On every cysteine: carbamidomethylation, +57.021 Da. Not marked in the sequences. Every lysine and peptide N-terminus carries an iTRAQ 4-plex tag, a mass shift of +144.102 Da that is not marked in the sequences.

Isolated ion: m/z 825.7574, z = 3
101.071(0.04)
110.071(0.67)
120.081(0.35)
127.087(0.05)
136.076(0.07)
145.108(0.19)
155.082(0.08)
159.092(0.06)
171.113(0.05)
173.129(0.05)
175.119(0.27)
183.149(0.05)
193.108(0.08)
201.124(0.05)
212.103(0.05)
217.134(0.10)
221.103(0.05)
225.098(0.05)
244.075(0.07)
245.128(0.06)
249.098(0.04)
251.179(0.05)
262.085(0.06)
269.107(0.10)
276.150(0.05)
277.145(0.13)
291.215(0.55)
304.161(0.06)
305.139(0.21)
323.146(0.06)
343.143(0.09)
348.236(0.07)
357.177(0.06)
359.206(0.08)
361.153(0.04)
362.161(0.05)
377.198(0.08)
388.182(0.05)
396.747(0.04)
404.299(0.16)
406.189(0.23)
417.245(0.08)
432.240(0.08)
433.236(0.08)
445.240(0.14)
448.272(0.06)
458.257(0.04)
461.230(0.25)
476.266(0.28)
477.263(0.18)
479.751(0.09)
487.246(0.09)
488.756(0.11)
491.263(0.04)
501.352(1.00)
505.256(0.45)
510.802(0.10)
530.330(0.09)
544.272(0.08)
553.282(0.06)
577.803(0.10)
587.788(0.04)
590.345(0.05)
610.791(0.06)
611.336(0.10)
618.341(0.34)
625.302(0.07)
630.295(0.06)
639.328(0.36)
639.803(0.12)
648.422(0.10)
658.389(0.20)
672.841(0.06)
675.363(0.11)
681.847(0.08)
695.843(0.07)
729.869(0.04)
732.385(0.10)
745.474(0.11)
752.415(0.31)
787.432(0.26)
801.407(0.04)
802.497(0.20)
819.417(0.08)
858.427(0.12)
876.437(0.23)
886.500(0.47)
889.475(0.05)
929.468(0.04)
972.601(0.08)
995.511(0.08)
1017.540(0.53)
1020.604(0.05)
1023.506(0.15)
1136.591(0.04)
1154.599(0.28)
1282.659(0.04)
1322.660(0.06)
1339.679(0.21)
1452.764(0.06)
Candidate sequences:
1. CTVIGGSGFLGQHMVEQLLER 0.99
Modifications: only the fixed ones
Elemental formula: C104[13C]3H175N30[15N]O32S2
Calculated mass: 2474.2532 Da
Error: -1.1 ppm
Intensity explained: 52%
Bonds covered: 20 of 20
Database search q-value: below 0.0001
Protein match: Sterol-4-alpha-carboxylate 3-dehydrogenase, decarboxylating (Nsdhl, Q9R1J0)
Protein's organism: Mus musculus
Order taken from the database: none
Interpreted peaks:
Imm-H 110.071
y8 1017.540
y7 886.500
b3 505.256
Imm-F 120.081
b4 618.341
y9 1154.599
y1 175.119
y6 787.432
b2 406.189
b8 876.437
b1 305.139
y11 1339.679
y5 658.389
intact tag 145.108
a3 477.263
b9 1023.506
a1 277.145
b8-H2O 858.427
b5 675.363
HM internal 269.107
b6 732.385
y9²⁺ 577.803
b3-H2O 487.246
y4 530.330
b7 819.417
y3 417.245
a9 995.511
y2 304.161
y12 1452.764
VEQ internal 357.177
y11-NH3 1322.660
GQH internal 323.146
TV internal 201.124
a4 590.345
b2-H2O 388.182
TV-CO internal 173.129
IG internal 171.113
b10 1136.591
y10 1282.659
b7-H2O 801.407
Imm-Q 101.071
b13²⁺ 729.869
y17²⁺ 929.468

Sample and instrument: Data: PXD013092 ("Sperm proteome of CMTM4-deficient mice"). The sample under study is from Mus musculus. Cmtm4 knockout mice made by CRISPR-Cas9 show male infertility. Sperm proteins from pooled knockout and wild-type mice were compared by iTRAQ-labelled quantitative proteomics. Sample details: material: sperm; itraq mix: Cmtm4 knockout and wild type. The sample was digested using trypsin. Instrument for these spectra: Q Exactive.